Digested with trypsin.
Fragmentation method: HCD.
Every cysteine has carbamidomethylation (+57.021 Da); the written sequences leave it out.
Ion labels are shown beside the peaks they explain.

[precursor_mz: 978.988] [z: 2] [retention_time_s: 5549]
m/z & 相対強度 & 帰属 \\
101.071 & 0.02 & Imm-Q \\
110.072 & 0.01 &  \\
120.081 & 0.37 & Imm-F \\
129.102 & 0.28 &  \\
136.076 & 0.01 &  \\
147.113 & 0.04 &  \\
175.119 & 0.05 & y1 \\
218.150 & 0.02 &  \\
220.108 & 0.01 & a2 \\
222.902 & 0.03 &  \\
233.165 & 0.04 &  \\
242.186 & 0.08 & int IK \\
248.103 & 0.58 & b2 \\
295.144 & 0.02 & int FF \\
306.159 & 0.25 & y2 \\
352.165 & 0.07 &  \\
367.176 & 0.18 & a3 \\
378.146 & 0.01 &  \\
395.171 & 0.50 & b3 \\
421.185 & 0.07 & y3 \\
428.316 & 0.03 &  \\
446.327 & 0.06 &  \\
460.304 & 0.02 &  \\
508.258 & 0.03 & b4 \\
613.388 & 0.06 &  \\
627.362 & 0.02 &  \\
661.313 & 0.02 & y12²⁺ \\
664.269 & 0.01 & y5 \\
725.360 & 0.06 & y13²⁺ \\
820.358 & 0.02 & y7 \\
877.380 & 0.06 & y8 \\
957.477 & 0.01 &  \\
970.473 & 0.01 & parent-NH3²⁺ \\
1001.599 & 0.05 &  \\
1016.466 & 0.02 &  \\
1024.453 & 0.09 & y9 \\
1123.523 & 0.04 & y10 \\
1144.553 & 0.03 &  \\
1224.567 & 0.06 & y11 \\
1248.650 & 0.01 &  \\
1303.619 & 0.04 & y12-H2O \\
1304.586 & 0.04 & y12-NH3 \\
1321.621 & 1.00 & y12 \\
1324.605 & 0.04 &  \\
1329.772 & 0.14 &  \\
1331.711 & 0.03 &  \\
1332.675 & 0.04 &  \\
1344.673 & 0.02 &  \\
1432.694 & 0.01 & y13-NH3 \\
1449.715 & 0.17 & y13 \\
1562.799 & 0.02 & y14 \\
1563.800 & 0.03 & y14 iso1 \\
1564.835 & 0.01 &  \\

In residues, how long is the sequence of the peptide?
Peptide length = 17 residues.

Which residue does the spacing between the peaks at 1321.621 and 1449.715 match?
The spacing comes out at 128.094. That corresponds to lysine (K), residue mass 128.095.

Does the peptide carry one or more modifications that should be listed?
Yes - carbamylation on the N-terminus.

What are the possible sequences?
1. (carb)-GFFIKPTVFGGVQDDMR, 99%